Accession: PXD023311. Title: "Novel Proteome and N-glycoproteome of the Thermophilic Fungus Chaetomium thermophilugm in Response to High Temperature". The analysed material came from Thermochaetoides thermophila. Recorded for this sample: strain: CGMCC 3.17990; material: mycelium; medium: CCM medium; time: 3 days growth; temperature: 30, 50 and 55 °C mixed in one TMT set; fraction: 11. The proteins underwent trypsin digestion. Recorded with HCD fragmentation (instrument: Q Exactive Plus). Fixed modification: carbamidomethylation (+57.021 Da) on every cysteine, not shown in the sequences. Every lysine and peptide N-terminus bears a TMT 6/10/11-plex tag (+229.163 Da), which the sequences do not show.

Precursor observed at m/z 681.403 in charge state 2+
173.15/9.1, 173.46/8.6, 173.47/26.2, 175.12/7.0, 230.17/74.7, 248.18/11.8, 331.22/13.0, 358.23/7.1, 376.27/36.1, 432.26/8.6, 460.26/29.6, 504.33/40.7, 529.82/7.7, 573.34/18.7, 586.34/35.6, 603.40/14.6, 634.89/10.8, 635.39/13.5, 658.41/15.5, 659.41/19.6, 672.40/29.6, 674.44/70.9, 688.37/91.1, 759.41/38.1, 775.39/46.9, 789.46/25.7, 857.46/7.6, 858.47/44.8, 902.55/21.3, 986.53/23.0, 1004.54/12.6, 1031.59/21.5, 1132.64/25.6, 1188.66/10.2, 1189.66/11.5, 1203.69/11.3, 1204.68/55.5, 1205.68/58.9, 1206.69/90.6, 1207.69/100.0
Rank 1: TELDAVQK, 99%
Formula: C54[13C]8H106N12[15N]2O19 | Intensity explained: 50% | From protein: Eukaryotic translation initiation factor 3 subunit D (CTHT_0003590, G0RZN4) | Order not fixed by the main ion series: none
Peak identities: 230.17 [cleaved tag], 331.22 [b1], 376.27 [y1], 432.26 [a2], 460.26 [b2], 504.33 [y2], 573.34 [b3], 603.40 [y3], 672.40 [prec-H2O²⁺], 674.44 [y4], 688.37 [b4], 759.41 [b5], 789.46 [y5], 858.47 [b6], 902.55 [y6], 986.53 [b7], 1031.59 [y7]